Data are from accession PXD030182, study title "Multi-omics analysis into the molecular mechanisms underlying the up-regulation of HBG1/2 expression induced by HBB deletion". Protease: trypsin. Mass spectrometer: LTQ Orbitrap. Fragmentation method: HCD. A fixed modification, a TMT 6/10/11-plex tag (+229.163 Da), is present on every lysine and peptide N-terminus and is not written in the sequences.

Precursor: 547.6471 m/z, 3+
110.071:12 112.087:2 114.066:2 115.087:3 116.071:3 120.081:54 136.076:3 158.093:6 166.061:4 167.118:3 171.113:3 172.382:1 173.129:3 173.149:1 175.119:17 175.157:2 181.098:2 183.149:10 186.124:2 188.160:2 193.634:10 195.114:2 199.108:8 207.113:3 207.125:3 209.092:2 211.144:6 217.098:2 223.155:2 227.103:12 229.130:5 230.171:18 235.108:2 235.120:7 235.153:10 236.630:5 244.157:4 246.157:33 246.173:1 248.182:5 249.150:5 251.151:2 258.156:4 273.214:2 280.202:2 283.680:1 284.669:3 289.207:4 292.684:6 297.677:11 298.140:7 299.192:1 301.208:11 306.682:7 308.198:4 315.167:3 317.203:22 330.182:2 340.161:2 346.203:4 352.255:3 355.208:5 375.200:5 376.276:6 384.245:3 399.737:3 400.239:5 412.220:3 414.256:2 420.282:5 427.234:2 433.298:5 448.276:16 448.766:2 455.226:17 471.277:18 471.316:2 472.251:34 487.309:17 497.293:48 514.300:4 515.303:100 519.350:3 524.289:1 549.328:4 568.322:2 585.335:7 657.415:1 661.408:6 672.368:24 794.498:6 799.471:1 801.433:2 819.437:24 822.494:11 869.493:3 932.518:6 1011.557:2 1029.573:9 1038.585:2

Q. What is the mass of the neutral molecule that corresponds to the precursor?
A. (m/z − 1.00728) × 3 = 1639.919 Da.

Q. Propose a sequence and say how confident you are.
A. {"SPTPPLFSLPEAR": "99%"}

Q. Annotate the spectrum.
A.
ion	m/z
R-NH3 immonium	112.09
F immonium	120.08
y1-NH3	158.09
int(PP-CO)	167.12
int(PT-CO)	171.11
y1	175.12
int(PT-H2O)	181.10
int(PL-CO)	183.15
int(PP)	195.11
int(PT)	199.11
int(FS-CO)	207.11
int(PE-H2O)	209.09
int(PL)	211.14
int(FS-H2O)	217.10
int(PE)	227.10
y2-NH3	229.13
cleaved tag	230.17
int(FS)	235.11
y4^2	236.63
y2	246.16
a1	289.21
int(PEA)	298.14
int(PPL)	308.20
b1	317.20
y3	375.20
b2	414.26
y4-NH3	455.23
y4	472.25
a3	487.31
b3-H2O	497.29
b3	515.30
y5	585.34
y6	672.37
a6	794.50
y7-H2O	801.43
y7	819.44
b6	822.49
y8	932.52
y9-H2O	1011.56
y9	1029.57
b8-H2O	1038.59